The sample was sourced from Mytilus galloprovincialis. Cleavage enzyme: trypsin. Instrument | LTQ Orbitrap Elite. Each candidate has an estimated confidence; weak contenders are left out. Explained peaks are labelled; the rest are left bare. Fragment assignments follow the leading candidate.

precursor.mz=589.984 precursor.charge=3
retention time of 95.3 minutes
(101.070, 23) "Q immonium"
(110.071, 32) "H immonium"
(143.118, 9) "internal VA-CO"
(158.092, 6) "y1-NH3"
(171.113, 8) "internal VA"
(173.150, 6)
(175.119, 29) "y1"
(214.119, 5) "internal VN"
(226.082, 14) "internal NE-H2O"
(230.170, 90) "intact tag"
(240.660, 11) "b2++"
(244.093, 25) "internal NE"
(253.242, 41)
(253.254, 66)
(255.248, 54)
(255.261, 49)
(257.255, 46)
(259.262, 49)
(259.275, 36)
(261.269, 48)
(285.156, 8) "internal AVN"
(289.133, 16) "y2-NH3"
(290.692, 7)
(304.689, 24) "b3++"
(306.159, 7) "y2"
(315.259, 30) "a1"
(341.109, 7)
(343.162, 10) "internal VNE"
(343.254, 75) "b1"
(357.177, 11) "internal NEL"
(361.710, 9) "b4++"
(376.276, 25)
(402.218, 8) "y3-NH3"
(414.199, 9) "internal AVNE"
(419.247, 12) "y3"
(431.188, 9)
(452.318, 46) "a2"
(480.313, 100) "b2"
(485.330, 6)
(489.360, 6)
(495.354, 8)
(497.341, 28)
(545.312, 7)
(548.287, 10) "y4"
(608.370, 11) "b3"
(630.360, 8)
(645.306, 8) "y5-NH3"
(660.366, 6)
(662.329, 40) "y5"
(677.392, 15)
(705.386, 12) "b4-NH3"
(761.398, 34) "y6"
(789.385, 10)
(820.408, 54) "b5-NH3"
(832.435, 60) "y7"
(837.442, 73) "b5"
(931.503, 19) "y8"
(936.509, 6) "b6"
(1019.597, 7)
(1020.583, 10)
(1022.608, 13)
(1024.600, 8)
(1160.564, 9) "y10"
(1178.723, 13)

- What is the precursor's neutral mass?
  1766.930 Da, which is the difference m/z − 1.00728 multiplied by 3.

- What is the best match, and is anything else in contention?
  [TMT6plex]-LHQNDVAVNELMR (confident, 99%)

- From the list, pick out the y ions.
  y1, y2, y3, y4, y5, y6, y7, y8 and y10.